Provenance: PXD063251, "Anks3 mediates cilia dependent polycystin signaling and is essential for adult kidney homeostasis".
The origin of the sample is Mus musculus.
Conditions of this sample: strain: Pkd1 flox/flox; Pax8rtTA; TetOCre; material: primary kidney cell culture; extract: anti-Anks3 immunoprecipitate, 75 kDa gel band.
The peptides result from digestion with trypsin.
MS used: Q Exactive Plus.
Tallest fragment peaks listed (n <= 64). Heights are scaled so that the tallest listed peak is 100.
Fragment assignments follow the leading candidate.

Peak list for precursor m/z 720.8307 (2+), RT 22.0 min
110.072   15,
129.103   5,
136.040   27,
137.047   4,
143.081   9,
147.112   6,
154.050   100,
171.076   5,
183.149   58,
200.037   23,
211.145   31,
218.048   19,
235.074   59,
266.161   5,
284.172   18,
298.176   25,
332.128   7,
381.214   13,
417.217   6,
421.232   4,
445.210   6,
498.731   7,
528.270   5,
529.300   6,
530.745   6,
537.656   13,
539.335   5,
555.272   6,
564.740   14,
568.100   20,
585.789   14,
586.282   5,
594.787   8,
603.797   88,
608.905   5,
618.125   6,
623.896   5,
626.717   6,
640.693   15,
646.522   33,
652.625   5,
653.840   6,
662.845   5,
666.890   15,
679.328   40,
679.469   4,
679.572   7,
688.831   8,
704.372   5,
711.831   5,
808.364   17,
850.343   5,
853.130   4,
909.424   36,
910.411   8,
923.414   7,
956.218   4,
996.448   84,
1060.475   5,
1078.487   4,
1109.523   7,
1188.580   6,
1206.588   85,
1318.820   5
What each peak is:
- 147.112: y1 +K
- 284.172: y2 +H
- 421.232: y3 +H
- 679.328: y7
- 808.364: y8 +E
- 909.424: y9 +T
- 996.448: y10 +S
- 498.731: y10++
- 1109.523: y11 +L
- 555.272: y11++
- 1206.588: y12 +P
- 603.797: y12++
- 235.074: b2 +SM(+15.99)
- 332.128: b3 +P
- 445.210: b4 +L
- 129.103: y1-H2O
- 266.161: y2-H2O
- 1188.580: y12-H2O
- 594.787: y12-H2O++
- 171.076: b2-CH4SO
- 381.214: b4-CH4SO
- 417.217: a4
- 688.831: prec-CH4SO++
- 711.831: prec-H2O++
- 183.149: int(PL-CO)
- 211.145: int(PL)
- 298.176: int(PLS)
- 528.270: int(PLSTE)
- 110.072: immonium H
Peptide call: SM(+15.99)PLSTEGGGSHHK
Certainty: very high, 99%
Chemical formula: C58H93N19O22S
Precursor mass error: +0.4 ppm
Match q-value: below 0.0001
Protein match: Heterogeneous nuclear ribonucleoprotein L-like (Hnrnpll, Q921F4)
Position in protein: 107-120
Species: Mus musculus
Neutral mass: 1439.647 Da
Order not fixed by the main ion series: S1-M2, G8-S11